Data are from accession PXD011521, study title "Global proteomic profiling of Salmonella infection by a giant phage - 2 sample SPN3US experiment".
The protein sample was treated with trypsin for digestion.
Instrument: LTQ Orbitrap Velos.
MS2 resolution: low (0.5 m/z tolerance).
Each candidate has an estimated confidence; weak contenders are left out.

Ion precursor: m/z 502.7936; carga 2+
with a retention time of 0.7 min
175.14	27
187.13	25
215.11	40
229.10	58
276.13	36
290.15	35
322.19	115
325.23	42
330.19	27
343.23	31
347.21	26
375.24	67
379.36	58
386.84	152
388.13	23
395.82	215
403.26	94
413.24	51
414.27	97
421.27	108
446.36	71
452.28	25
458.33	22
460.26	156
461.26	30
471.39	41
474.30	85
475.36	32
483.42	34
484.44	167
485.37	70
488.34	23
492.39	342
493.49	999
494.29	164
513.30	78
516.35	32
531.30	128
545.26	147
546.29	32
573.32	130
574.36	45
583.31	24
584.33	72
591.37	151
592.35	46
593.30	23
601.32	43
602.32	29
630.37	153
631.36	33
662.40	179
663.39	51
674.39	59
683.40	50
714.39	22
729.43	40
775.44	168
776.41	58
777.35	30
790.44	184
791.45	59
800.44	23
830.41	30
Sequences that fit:
* LTQAVAVFR (confidence 99%)
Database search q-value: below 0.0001
Assigned peaks: y1 = 175.14 | a2 = 187.13 | b2 = 215.11 | y2 = 322.19 | b3-H2O = 325.23 | b3 = 343.23 | y7^2 = 395.82 | y3-H2O = 403.26 | b4 = 414.27 | y3 = 421.27 | y4-H2O = 474.30 | y4 = 492.39 | precursor-H2O^2 = 493.49 | b5 = 513.30 | y5-H2O = 573.32 | b6 = 584.33 | y5 = 591.37 | y5 isotope = 592.35 | y6 = 662.40 | y6 isotope = 663.39 | b7 = 683.40 | y7 = 790.44 | y7 isotope = 791.45 | b8 = 830.41